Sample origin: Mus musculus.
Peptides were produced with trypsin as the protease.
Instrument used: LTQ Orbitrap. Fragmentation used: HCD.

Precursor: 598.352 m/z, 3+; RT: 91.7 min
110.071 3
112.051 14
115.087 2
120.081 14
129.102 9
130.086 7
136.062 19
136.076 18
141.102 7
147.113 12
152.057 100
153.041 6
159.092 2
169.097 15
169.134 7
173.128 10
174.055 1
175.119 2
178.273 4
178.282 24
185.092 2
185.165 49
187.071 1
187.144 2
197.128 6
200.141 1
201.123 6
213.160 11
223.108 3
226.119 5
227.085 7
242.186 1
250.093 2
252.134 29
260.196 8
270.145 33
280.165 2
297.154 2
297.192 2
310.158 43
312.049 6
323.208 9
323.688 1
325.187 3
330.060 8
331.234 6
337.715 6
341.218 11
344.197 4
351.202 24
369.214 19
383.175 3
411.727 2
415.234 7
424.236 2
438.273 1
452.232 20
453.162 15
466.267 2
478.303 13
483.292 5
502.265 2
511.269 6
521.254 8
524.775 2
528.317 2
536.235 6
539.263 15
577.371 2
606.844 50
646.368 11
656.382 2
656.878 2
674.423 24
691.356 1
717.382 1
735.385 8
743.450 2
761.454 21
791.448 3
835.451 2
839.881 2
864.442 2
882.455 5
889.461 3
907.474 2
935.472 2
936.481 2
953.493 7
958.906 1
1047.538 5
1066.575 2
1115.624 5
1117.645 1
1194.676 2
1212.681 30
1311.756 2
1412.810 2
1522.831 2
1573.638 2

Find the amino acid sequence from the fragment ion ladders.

Precursor: m/z 598.352; charge: 3+; neutral mass: 1792.034 Da.

Reading from the C-terminal end, the y series starts at water plus a proton (19.018):
y1 147.113: +128.095 = K
y2 260.196: +113.083 = L/I
y3 331.234: +71.038 = A
y4 478.303: +147.069 = F
y5 577.371: +99.068 = V
y6 674.423: +97.052 = P
y7 761.454: +87.031 = S
y8 1115.624: +354.170 = K(+226.08)
y9 1212.681: +97.057 = P
y10 1311.756: +99.075 = V
From the final y ion to the full peptide (MH+): 481.29 = an unread stretch

Together the steps give <gap 481.29>VPK[+226.0776]SPVFALK, with each open stretch written as its mass. L stands for leucine or isoleucine, which have the same mass.

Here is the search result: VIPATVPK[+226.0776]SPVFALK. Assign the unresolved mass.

The gap of 481.29 is VIPAT, calculated 481.290.
Whole peptide: calculated 1792.032 Da, measured 1792.034.

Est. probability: 90%
Marked peaks: 147.113 is y1+, 260.196 is y2+, 331.234 is y3+, 478.303 is y4+, 577.371 is y5+, 674.423 is y6+, 337.715 is y6++, 761.454 is y7+, 1115.624 is y8+, 1212.681 is y9+, 606.844 is y9++, 1311.756 is y10+, 656.382 is y10++, 213.160 is b2+, 129.102 is y1-H2O+, 130.086 is y1-NH3+, 242.186 is y2-H2O+, 743.450 is y7-H2O+, 1194.676 is y9-H2O+, 185.165 is a2+, 252.134 is PAT-H2O internal, 270.145 is PAT internal, 344.197 is PVF internal, 369.214 is PATV internal, 415.234 is PVFA internal, 466.267 is PATVP internal, 521.254 is PK[+226.0776]S-H2O internal, 528.317 is PVFAL internal, 539.263 is PK[+226.0776]S internal, 735.385 is PK[+226.0776]SPV internal, 882.455 is PK[+226.0776]SPVF internal, 120.081 is F immonium, 656.878 is y10++ 13C